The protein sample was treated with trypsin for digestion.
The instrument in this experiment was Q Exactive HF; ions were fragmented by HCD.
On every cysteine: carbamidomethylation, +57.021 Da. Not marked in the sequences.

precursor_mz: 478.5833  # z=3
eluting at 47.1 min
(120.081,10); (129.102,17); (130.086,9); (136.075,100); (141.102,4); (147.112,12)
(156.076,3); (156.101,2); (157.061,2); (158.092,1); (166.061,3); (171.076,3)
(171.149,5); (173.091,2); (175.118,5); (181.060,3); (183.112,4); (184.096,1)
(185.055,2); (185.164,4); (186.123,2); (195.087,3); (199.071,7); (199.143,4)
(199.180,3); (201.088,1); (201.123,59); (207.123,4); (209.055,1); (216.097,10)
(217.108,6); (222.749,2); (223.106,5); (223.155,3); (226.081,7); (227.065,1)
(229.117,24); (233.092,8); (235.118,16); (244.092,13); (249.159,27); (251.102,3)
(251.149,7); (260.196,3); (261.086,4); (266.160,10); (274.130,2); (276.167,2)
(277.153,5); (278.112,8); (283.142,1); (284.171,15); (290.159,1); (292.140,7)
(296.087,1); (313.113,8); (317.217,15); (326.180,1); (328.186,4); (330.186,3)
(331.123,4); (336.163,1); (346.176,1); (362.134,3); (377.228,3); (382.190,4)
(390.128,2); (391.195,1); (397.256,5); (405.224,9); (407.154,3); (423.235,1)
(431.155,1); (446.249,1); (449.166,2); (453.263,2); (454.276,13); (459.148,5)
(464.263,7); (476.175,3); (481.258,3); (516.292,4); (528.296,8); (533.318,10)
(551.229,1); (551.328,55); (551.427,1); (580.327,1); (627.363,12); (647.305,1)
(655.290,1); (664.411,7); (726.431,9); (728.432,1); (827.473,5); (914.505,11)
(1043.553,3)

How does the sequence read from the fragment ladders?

Since the precursor at m/z 478.5833 has charge 3+, its neutral mass is 1432.728 Da.

With water plus a proton (19.018) as the starting point, the y ladder from the C-terminus reads:
y1 147.112: +128.094 = K
y2 260.196: +113.084 = L/I
y3 317.217: +57.021 = G
y4 454.276: +137.059 = H
y5 551.328: +97.052 = P
y6 664.411: +113.083 = L/I
y7 827.473: +163.062 = Y
y8 914.505: +87.032 = S
y9 1043.553: +129.048 = E
The whole peptide (MH+) lies 390.18 above the last y ion, matching a gap, left open

b-ion ladder, read starting at the N-terminus, from a single proton (1.007):
b2 277.153: +276.146 = maybe L/I + Y; order not shown
b3 391.195: +114.042 = N

What the steps support is [276.146]NESYLPHGLK; they leave the rest open. L = Leu or Ile.

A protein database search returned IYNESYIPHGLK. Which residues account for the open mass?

276.146: IY, 276.147 by calculation
The peptide's calculated mass is 1432.735 Da.

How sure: very high, 99%
Ions assigned:
  136.075 immonium Y
  551.328 y5
  249.159 a2
  129.102 y1-H2O
  317.217 y3
  454.276 y4
  147.112 y1
  914.505 y8
  405.224 int. IPHG
  130.086 y1-NH3
  313.113 int. NES-H2O
  292.140 int. PHG
  664.411 y6
  277.153 b2
  827.473 y7
  331.123 int. NES
  407.154 int. YNE
  1043.553 y9
  260.196 y2
  276.167 y5²⁺
  391.195 b3
Further peaks fit a co-eluting peptide: DLVVMLHK/2 at m/z 477.77, with b2 229.117, y2 284.171, b3 328.186, y3 397.256, y4 528.296, y5 627.363, y6 726.431